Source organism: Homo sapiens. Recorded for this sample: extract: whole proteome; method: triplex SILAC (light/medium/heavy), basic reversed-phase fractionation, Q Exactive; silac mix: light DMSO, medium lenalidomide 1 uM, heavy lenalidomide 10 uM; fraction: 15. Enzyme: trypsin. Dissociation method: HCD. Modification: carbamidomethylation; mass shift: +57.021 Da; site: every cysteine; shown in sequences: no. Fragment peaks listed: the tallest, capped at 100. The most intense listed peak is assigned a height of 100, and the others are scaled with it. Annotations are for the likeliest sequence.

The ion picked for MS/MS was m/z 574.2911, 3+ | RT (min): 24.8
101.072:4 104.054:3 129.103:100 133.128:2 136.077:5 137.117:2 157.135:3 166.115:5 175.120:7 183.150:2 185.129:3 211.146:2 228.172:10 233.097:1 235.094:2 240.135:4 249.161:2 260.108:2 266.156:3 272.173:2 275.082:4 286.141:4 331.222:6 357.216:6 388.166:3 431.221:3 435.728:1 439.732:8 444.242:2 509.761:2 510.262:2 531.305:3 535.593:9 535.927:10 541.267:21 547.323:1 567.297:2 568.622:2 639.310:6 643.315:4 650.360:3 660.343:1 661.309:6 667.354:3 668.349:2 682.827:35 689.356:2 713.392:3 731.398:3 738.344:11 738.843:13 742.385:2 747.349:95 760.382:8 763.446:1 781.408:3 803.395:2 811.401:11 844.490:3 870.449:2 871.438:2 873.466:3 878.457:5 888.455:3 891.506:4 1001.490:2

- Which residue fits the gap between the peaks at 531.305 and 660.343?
  The gap equals 129.038 and corresponds to glutamate (E), which has a residue mass of 129.043.

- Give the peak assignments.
  175.12 is y1, 331.22 is y2, 166.12 is y2 2+, 531.31 is y4, 266.16 is y4 2+, 660.34 is y5, 509.76 is y8 2+, 639.31 is y10 2+, 682.83 is y11 2+, 747.35 is y12 2+, 811.40 is y13 2+, 541.27 is y13 3+, 228.17 is b2, 357.22 is b3, 444.24 is b4, 643.32 is y5-NH3, 742.39 is y6-NH3, 870.45 is y7-NH3, 435.73 is y7-NH3 2+, 1001.49 is y8-NH3, 738.34 is y12-H2O 2+, 738.84 is y12-NH3 2+, 211.15 is b2-NH3, 260.11 is internal-MQ, 388.17 is internal-QMQ, 101.07 is imm Q, 104.05 is imm M, 510.26 is y8 2+ M+1

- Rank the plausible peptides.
  VKESMQMQVEAERR (99%)